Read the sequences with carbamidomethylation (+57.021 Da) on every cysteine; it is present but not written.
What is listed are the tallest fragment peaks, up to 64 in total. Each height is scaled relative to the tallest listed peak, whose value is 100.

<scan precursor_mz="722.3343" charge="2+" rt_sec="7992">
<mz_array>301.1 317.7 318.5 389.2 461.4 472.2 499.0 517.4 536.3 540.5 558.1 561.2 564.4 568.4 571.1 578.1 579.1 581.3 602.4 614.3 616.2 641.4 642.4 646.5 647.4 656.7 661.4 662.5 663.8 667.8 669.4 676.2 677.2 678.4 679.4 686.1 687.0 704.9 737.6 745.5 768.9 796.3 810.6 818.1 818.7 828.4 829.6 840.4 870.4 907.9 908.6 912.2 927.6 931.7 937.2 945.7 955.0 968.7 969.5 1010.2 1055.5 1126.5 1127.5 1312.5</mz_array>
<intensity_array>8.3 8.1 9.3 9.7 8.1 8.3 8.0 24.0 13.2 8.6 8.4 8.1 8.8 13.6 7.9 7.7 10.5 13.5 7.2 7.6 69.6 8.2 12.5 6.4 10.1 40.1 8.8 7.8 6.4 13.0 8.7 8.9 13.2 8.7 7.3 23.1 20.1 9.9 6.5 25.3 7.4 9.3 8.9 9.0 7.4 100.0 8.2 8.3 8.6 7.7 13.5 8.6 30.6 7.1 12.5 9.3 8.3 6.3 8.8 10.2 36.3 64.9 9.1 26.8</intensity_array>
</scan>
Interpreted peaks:
318.5: y2
389.2: y3
499.0: b5-H2O
517.4: b5
536.3: y4
616.2: b6
745.5: b7
828.4: y6
908.6: b8
927.6: y7
1055.5: b9
1126.5: b10
1127.5: b10 isotope
1312.5: b11
Best match: DGCALVEYFAWL [99%]
Mods: only the fixed ones
Elemental formula: C68H94N14O19S
Monoisotopic mass: 1442.6540 Da
Explained intensity: 47%
Cleavages seen: 7 of 11
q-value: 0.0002
Protein match: Uncharacterized peptidase C22G7.01c (SPAC22G7.01c, Q09795)
Protein's organism: Schizosaccharomyces pombe
Precursor neutral mass: 1442.654 Da
Residues the ladder does not order: D1-L5

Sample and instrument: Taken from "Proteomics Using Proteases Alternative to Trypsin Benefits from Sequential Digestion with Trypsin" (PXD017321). The analysed material came from Schizosaccharomyces pombe OY26. MS instrument: LTQ Orbitrap Elite | fragmentation: CID. Expect fragment mass errors of up to 0.5 m/z.